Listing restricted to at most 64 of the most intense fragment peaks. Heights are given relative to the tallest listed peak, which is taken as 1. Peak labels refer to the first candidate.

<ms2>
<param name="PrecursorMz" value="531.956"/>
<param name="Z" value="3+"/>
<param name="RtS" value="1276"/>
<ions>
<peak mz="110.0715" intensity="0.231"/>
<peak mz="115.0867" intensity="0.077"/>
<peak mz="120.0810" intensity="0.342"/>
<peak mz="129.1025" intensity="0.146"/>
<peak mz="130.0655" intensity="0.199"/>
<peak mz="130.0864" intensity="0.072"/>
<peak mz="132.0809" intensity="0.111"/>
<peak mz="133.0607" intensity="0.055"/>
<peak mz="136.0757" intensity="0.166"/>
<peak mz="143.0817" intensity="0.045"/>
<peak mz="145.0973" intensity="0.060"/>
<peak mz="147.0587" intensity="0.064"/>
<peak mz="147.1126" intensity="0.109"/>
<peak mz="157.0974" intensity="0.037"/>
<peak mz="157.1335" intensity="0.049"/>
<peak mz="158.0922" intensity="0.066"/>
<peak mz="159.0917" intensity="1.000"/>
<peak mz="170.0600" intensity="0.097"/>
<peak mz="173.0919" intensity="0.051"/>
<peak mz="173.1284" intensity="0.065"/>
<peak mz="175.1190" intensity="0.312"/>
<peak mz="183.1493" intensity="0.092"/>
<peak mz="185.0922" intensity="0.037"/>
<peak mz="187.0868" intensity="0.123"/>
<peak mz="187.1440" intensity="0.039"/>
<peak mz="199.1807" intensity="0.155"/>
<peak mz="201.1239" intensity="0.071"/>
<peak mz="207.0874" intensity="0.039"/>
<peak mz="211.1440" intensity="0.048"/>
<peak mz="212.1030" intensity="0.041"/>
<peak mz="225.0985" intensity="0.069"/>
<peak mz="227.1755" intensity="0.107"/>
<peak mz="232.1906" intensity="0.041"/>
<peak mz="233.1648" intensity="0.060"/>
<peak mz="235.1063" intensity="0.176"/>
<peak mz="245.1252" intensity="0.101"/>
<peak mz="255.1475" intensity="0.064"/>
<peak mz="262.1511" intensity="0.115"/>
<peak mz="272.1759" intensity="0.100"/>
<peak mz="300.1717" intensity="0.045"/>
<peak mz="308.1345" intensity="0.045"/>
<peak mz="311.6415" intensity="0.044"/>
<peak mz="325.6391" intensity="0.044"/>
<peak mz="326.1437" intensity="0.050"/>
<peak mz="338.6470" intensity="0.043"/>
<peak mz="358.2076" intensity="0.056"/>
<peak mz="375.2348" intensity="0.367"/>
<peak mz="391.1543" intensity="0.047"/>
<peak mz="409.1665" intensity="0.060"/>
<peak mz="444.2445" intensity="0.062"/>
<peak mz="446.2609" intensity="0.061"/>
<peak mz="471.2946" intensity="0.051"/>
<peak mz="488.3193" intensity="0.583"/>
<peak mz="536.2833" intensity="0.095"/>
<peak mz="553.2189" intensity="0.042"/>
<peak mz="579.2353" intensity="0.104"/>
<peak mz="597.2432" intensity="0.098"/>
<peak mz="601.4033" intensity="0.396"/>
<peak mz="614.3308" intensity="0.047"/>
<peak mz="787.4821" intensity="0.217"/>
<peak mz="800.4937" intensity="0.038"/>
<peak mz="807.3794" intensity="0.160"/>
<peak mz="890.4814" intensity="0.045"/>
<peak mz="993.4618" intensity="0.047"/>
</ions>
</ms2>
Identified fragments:
mz,ion
175.1190,y(1)
262.1511,y(2)
375.2348,y(3)
488.3193,y(4)
601.4033,y(5)
787.4821,y(6)
409.1665,b(3)
597.2432,b(5)
807.3794,b(7)
993.4618,b(8)
158.0922,y(1)-NH3
245.1252,y(2)-NH3
358.2076,y(3)-NH3
471.2946,y(4)-NH3
391.1543,b(3)-H2O
579.2353,b(5)-H2O
338.6470,b(6)-H2O++
147.0587,a(1)
173.1284,internal LS-CO
183.1493,internal PL-CO
199.1807,internal LL-CO
201.1239,internal LS
207.0874,internal HS-H2O
211.1440,internal PL
225.0985,internal HS
227.1755,internal LL
272.1759,internal LW-CO
300.1717,internal LW
308.1345,internal HST-H2O
326.1437,internal HST
110.0715,H immonium
159.0917,W immonium
Assignment: C[Propionamide]PHSTPLWLLLSR
Certainty: 0.70
Other candidates: none close

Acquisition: Sample organism: Homo sapiens. Experimental condition: strain: MDA-MB-231; material: cell lysate; genotype: stable Flag-NUSAP1 expression; health: triple-negative breast cancer; treatment: MG132; dose: 10 µM; time: 6 h; extract: anti-Flag immunoprecipitation. Digestion of the proteins employed trypsin. Spectra from Q Exactive HF, fragmentation method HCD.